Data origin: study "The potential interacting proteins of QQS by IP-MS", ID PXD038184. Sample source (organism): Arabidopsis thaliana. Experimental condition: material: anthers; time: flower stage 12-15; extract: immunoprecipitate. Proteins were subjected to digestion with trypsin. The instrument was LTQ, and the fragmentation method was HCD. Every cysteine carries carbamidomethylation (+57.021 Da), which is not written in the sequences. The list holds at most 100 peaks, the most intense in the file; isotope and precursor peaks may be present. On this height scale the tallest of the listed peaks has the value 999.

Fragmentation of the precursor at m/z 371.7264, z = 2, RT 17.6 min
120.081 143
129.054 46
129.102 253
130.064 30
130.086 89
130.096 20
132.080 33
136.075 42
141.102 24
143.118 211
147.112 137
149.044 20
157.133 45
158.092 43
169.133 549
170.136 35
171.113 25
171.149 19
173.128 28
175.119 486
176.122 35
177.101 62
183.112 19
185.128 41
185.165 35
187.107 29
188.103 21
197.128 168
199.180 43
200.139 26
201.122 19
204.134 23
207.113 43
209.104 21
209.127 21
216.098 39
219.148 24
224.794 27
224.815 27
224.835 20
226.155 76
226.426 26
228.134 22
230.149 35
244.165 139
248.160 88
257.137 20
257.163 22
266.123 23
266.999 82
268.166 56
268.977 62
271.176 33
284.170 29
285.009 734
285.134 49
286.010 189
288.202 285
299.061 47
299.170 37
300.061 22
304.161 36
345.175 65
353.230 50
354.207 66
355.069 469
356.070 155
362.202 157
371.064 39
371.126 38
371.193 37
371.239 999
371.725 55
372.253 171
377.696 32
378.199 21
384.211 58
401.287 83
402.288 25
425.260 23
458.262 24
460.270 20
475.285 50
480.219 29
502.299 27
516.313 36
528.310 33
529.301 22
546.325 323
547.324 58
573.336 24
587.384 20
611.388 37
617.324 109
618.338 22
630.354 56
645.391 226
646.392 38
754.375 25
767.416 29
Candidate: PVAINTK
Estimated confidence: almost certain, 99%
Calculated monoisotopic mass: 741.4385 Da; Precursor error: -0.3 ppm; Cleavages seen: 6 of 6; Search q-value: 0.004; Peptide ends: one end was not made by the enzyme
What each peak is: a2 (169.13); y5 (546.33); y1-18 (129.10); y6 (645.39); b2 (197.13); y3 (362.20); y1 (147.11); y1-17 (130.09); y2 (248.16); y3-17 (345.18); y5 M+1 (547.32); b3 (268.17); p^2 (371.73); y4 (475.29); y6 M+1 (646.39); AIN internal (299.17); y2-18 (230.15); a2 M+1 (170.14); y5-18 (528.31); y4-17 (458.26); y5-17 (529.30)